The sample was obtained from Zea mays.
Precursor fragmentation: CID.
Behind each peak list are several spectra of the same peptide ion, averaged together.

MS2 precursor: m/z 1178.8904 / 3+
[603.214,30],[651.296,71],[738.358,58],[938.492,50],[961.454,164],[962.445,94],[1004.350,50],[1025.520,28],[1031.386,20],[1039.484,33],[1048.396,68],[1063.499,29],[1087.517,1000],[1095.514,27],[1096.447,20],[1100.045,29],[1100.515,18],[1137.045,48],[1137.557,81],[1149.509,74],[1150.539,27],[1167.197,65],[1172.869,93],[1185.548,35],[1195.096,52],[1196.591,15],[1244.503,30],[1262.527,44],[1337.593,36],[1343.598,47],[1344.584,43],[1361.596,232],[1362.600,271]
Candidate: EDTDAATTDQTIVPPTNVTQVTSSTPDASDTLSR
Probability: 60%
Alternative assignments: -
Labelled peaks: 603.214 -> b6 | 961.454 -> y9 | 962.445 -> y9 13C | 1031.386 -> b10-NH3 | 1048.396 -> b10 | 1087.517 -> y21++ | 1137.045 -> y22++ | 1137.557 -> y22++ 13C | 1149.509 -> y11 | 1172.869 -> precursor-H2O+++ | 1244.503 -> b12-H2O | 1262.527 -> b12 | 1337.593 -> y13 | 1343.598 -> b13-H2O | 1344.584 -> b13-NH3 | 1361.596 -> b13 | 1362.600 -> b13 13C